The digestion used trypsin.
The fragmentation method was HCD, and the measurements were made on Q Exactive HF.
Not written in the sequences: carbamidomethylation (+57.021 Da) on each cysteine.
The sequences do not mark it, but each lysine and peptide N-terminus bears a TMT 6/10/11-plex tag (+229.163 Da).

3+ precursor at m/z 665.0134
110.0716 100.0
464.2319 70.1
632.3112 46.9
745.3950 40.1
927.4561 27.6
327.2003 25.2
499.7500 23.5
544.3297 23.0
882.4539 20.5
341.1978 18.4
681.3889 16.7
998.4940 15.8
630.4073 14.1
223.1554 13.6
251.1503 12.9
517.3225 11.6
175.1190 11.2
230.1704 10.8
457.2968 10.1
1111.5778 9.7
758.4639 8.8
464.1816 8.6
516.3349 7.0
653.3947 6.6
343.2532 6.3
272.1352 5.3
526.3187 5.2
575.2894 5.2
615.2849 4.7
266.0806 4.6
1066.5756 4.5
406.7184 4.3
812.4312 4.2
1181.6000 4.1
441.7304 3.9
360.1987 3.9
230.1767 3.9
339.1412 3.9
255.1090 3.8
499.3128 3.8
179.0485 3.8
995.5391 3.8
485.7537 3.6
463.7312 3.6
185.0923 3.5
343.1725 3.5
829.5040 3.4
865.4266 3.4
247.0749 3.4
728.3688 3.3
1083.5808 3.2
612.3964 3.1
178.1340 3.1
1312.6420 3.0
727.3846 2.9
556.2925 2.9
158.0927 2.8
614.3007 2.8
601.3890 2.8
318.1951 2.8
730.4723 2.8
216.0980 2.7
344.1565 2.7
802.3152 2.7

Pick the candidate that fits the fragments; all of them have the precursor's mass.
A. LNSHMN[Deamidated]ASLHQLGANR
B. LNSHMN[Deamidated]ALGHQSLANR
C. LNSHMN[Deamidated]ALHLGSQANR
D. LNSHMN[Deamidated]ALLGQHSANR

Answer: C

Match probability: 99%
Ions assigned:
110.07 imm H
158.09 y1-NH3
175.12 y1
216.10 int SQ
223.16 int LH-CO
230.17 whole tag
247.07 int MN[Deamidated]
251.15 int LH
272.14 y2-NH3
339.14 int NSH
341.20 b4 2+
343.17 y3-NH3
343.25 b1
344.16 int GSQA
360.20 y3
406.72 b5 2+
441.73 y8 2+
457.30 b2
464.23 b6 2+
499.75 b7 2+
516.33 a3
526.32 b3-H2O
544.33 b3
556.29 b8 2+
575.29 y5
614.30 y6-H2O
615.28 y6-NH3
632.31 y6
653.39 a4
681.39 b4
727.38 y7-H2O
728.37 y7-NH3
745.40 y7
812.43 b5
865.43 y8-NH3
882.45 y8
927.46 b6
995.54 y9
998.49 b7
1066.58 y10
1083.58 a8
1111.58 b8
1181.60 y11
1312.64 y12